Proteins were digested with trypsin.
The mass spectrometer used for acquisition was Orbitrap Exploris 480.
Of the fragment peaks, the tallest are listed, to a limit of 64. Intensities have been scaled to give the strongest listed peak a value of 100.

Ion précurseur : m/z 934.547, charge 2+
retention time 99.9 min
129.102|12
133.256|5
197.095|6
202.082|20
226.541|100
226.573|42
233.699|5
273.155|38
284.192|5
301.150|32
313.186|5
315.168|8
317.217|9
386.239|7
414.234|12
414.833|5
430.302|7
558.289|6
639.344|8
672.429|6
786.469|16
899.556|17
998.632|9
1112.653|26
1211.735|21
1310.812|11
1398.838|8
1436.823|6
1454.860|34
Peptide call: SGGVLGSVVNVINEIIGIK
Chance of being right: 0.99
Could also be: none found
Mods: none
Formula: C83H146N22O26
Intensity explained: 61%
Cleavages seen: 12 of 18
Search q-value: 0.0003
Neutral mass: 1867.079 Da
Stretches of unproven order: S1-G3, G6-S7, E14-I15, G17-K19
Ions assigned: {"y1-18": 129.102, "b3": 202.082, "a4": 273.155, "b4": 301.150, "VVN internal": 313.186, "y3": 317.217, "a5": 386.239, "b5": 414.234, "y4": 430.302, "b7": 558.289, "b8-18": 639.344, "y6": 672.429, "y7": 786.469, "y8": 899.556, "y9": 998.632, "y10": 1112.653, "y11": 1211.735, "y12": 1310.812, "y14": 1454.860}